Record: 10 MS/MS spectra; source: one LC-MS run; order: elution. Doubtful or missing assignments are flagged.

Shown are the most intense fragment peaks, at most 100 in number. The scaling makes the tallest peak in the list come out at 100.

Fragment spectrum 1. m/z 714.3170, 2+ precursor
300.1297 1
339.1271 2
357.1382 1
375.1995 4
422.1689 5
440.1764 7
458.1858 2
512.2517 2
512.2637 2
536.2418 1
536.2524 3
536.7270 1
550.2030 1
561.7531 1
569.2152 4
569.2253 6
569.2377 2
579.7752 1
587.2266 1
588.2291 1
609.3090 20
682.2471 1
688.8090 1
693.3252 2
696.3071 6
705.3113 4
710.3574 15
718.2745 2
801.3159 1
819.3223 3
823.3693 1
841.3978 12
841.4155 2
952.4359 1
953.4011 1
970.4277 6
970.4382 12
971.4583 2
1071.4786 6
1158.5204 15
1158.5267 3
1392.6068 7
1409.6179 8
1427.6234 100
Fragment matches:
375.1995	y4
512.2517	y5 +H
609.3090	y6 +P
710.3574	y7 +T
841.3978	y8 +M
970.4382	y9 +E
1071.4786	y10 +T
536.2524	y10 2+
1158.5204	y11 +S
579.7752	y11 2+
357.1382	b4
458.1858	b5 +T
587.2266	b6 +E
718.2745	b7 +M
819.3223	b8 +T
693.3252	y7-NH3
952.4359	y9-H2O
953.4011	y9-NH3
339.1271	b4-H2O
440.1764	b5-H2O
569.2152	b6-H2O
801.3159	b8-H2O
705.3113	parent-H2O 2+
1427.6234	parent
Potential peptides:
1. TN(-nh3)ASTEMTPHGGNK (medium)
Observed mass: 1426.619 Da

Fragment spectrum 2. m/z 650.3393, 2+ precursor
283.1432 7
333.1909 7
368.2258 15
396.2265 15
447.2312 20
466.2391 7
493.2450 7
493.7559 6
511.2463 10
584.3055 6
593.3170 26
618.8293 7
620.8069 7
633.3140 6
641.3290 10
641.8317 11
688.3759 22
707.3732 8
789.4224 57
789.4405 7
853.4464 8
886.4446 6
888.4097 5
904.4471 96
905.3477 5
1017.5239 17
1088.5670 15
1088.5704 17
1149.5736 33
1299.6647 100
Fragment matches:
333.1909	y3 +TGR
447.2312	y4 +N
688.3759	y6 +IQ
789.4224	y7 +T
904.4471	y8 +D
1017.5239	y9 +I
1088.5704	y10 +A
593.3170	y11 2+ +P
283.1432	b3 +(cam)-GPA
396.2265	b4 +I
511.2463	b5 +D
853.4464	b8 +TIQ
886.4446	y8-H2O
584.3055	y11-H2O 2+
493.2450	b5-H2O
707.3732	b7-H2O
641.3290	parent-H2O 2+
641.8317	parent-NH3 2+
1299.6647	parent
Potential peptides:
1. (cam)-GPAIDTIQNTGR (fairly high)
Modifications: carbamidomethylation on the N-terminus
Matched intensity: 80%
Observed mass: 1298.664 Da
Order not shown by the fragments: I7-Q8, T10-R12

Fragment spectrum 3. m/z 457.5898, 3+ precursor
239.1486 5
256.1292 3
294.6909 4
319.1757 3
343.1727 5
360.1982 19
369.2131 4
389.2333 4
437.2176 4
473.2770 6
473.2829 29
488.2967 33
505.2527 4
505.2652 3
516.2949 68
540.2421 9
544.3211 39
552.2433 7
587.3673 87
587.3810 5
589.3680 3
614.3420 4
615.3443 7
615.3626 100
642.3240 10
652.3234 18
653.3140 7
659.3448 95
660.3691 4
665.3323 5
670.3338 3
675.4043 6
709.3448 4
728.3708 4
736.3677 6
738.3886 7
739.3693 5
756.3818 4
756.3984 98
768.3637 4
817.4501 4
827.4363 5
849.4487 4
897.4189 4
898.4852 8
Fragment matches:
360.1982	y3 +ANR
473.2829	y4 +L
544.3211	y5 +A
659.3448	y6 +N(deam)
756.3984	y7 +P
516.2949	b4
615.3626	b5 +V
827.4363	b7 +PN(deam)
898.4852	b8 +A
343.1727	y3-NH3
642.3240	y6-NH3
739.3693	y7-NH3
239.1486	b2-NH3
488.2967	a4
587.3673	a5
Potential peptides:
1. VRPYVPN(deam)ALANR (high)
Modifications: deamidation on N7
Matched intensity: 80%
Observed mass: 1369.748 Da
Order not shown by the fragments: V1-Y4, A10-R12

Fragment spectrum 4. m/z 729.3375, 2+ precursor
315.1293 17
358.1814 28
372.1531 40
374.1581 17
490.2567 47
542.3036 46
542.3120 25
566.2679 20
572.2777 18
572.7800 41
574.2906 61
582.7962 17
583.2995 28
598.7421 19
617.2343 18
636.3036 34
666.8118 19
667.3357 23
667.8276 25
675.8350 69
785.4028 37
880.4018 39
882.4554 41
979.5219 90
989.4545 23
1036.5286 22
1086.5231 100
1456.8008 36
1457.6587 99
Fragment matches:
989.4545	y8
1086.5231	y9 +P
572.2777	y10 2+ +G
636.3036	y11 2+ +Q
315.1293	b3 +ADQ
372.1531	b4 +G
1457.6587	parent
Potential peptides:
1. ADQGPP(ox)GWAINC(cam)R (very low)
2. ADQGPPGW(ox)AINC(cam)R (very low)
The peaks do not settle the modification site.
Observed mass: 1456.660 Da

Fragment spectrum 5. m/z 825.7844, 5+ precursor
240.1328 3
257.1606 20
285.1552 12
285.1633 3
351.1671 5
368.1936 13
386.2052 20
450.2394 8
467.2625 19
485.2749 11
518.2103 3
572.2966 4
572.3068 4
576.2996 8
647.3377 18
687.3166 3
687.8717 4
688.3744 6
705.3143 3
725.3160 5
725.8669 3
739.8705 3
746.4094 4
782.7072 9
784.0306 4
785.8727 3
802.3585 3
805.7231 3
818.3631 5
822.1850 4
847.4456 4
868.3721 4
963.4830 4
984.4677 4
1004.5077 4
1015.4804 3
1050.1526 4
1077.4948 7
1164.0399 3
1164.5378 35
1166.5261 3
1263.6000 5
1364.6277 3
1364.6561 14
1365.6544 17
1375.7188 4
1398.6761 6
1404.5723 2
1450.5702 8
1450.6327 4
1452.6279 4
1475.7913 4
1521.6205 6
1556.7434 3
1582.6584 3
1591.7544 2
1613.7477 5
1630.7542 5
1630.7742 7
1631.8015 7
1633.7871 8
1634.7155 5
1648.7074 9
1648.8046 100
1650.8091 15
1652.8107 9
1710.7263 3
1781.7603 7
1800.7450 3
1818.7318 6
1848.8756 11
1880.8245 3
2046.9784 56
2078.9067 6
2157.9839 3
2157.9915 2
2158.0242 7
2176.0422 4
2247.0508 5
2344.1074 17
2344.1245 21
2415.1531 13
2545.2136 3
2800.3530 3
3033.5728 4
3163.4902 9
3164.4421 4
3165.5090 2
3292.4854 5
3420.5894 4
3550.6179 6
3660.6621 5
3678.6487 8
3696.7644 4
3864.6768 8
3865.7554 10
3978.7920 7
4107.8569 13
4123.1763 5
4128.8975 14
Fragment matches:
746.4094	y7
1848.8756	y16
2046.9784	y18 +PT
2176.0422	y19 +E
2247.0508	y20 +A
2344.1074	y21 +P
2415.1531	y22 +A
805.7231	y22 3+
2800.3530	y26
3163.4902	y29 +PEH
3292.4854	y30 +E
3420.5894	y31 +Q
3678.6487	y33 +EE
3864.6768	y35 +GE
705.3143	b6
1582.6584	b13
1710.7263	b15 +GA
1781.7603	b16 +A
2078.9067	b19 +PAE
3978.7920	b36
257.1606	y2-H2O
386.2052	y4-NH3
963.4830	y9-NH3
1015.4804	y18-NH3 2+
2157.9915	y19-H2O
1164.0399	y21-NH3 2+
1263.6000	y24-NH3 2+
3660.6621	y33-H2O
822.1850	parent-H2O 5+
240.1328	internal AAP
Potential peptides:
1. FLGEEEQEPEHQEGAAPAEPTDSEH(cam)LTEHPTLEGAQK (very low)
2. FLGEEEQEPEHQEGAAPAEPTDSEHLTEH(cam)PTLEGAQK (very low)
The peaks do not settle the modification site.
Observed mass: 4123.886 Da

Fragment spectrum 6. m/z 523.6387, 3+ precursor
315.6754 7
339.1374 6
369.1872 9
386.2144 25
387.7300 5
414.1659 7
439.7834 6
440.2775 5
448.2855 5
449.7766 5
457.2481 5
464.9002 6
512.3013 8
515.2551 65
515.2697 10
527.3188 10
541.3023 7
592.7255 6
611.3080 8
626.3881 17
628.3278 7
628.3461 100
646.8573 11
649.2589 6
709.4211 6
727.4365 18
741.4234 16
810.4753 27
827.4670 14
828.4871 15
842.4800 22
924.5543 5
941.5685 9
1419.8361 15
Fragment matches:
386.2144	y3 +NPR
515.2551	y4 +E
628.3461	y5 +I
741.4234	y6 +L
842.4800	y7 +T
626.3881	b6
727.4365	b7 +T
828.4871	b8 +T
941.5685	b9 +L
369.1872	y3-NH3
611.3080	y5-NH3
709.4211	b7-H2O
810.4753	b8-H2O
924.5543	b9-NH3
Potential peptides:
1. IKVN(deam)GITTLIENPR (fairly high)
Modifications: deamidation on N4
Matched intensity: 69%
Observed mass: 1567.894 Da
Order not shown by the fragments: I1-I6, N12-R14

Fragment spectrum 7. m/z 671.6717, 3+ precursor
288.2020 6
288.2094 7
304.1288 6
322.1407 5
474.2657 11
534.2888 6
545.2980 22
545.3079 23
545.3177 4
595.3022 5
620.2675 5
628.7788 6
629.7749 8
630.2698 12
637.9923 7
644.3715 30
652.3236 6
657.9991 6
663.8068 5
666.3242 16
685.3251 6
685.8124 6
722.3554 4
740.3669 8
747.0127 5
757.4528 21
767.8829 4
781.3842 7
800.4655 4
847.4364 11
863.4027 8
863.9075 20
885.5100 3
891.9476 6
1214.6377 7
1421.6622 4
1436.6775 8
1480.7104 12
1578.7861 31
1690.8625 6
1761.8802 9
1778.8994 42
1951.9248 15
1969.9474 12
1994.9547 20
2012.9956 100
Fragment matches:
288.2020	y2 +LR
474.2657	y4 +AD
545.3079	y5 +A
644.3715	y6 +V
757.4528	y7 +L
885.5100	y8 +Q
1214.6377	y11 +NTN
740.3669	y13 2+ +D(na)Q
1578.7861	y14 +V
1778.8994	y16 +SI
322.1407	b3 +SFS
534.2888	b5 +IV
781.3842	y14-NH3 2+
1761.8802	y16-NH3
304.1288	b3-H2O
2012.9956	parent
Potential peptides:
1. SFSIVDQNTNQLVAADLR plus a sodium ion in place of a proton (+21.982 Da), site not determined (fairly high)
Observed mass: 2011.993 Da

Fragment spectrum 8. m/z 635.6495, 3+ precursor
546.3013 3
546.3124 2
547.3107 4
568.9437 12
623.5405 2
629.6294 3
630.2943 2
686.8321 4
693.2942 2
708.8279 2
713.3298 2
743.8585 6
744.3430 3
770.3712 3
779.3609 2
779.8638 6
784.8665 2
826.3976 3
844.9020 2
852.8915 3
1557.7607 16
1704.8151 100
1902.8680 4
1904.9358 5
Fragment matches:
546.3013	y5
630.2943	y11 2+
686.8321	y12 2+ +L
743.8585	y13 2+ +N
1557.7607	y14 +A
779.3609	y14 2+
1704.8151	y15 +F
568.9437	y15 3+
708.8279	b13 2+
770.3712	y14-H2O 2+
1904.9358	parent
Potential peptides:
1. TVFANLEHNFAN(deam)GWVGK (medium)
2. TVFANLEHN(deam)FANGWVGK (very low)
The peaks do not settle the modification site.
Observed mass: 1903.927 Da

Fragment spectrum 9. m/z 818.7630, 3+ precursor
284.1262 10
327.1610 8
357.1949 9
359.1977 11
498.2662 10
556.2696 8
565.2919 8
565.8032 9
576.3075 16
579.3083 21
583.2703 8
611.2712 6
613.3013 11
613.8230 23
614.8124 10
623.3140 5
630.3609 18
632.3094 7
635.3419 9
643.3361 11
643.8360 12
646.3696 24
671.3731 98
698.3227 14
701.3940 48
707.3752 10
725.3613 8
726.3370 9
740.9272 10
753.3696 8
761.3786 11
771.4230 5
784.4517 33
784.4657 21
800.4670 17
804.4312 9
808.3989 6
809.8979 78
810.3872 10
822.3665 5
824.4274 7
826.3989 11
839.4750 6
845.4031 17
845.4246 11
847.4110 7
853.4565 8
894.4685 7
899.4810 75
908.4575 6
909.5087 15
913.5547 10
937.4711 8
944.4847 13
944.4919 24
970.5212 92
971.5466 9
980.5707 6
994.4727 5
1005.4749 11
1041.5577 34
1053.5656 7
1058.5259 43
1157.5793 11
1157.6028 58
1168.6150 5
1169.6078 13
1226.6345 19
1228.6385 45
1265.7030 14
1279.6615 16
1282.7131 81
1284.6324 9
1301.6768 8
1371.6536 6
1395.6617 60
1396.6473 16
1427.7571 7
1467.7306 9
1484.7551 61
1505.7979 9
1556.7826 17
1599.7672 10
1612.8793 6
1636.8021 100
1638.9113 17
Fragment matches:
671.3731	y7
784.4517	y8 +L
899.4810	y9 +D
970.5212	y10 +A
1041.5577	y11 +A
1169.6078	y12 +Q
1226.6345	y13 +G
613.8230	y13 2+
357.1949	b3 +LGW
632.3094	b6 +STS
845.4246	b8 +NV
944.4847	b9 +V
1058.5259	b10 +N
1157.6028	b11 +V
1228.6385	b12 +A
1484.7551	b15 +GQA
576.3075	y12-H2O 2+
1279.6615	y14-H2O
1467.7306	b15-NH3
284.1262	internal PDA
Potential peptides:
1. LGWSTSNVVNVAGQAADLPDAAVAK (high)
Modifications: none
Matched intensity: 41%
Observed mass: 2453.267 Da
Order not shown by the fragments: L1-W3, S4-S6, N7-V8, P19-K25

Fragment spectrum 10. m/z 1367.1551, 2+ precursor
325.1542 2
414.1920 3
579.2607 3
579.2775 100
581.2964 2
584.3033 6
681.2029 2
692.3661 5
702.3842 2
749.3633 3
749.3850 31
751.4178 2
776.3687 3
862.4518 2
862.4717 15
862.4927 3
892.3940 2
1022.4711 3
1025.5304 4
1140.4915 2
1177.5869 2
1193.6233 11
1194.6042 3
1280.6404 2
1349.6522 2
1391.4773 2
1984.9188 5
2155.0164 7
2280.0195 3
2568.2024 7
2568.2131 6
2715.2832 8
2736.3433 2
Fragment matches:
579.2775	y6
692.3661	y7 +L
749.3850	y8 +G
862.4717	y9 +I
1025.5304	y10 +Y
1193.6233	y12 +PA
1280.6404	y13 +S
776.3687	b8
1984.9188	b19
2155.0164	b21 +GL
2568.2131	b26
1349.6522	y14-H2O
Potential peptides:
1. FAVGDGTQDTFNLSSPAYIGLPTSGAF (fairly high)
Modifications: none
Matched intensity: 74%
Observed mass: 2732.296 Da
Order not shown by the fragments: F1-Q8, D9-S14, P16-A17, P22-A26

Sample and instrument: Digestion of the proteins employed trypsin. The data come from timsTOF HT.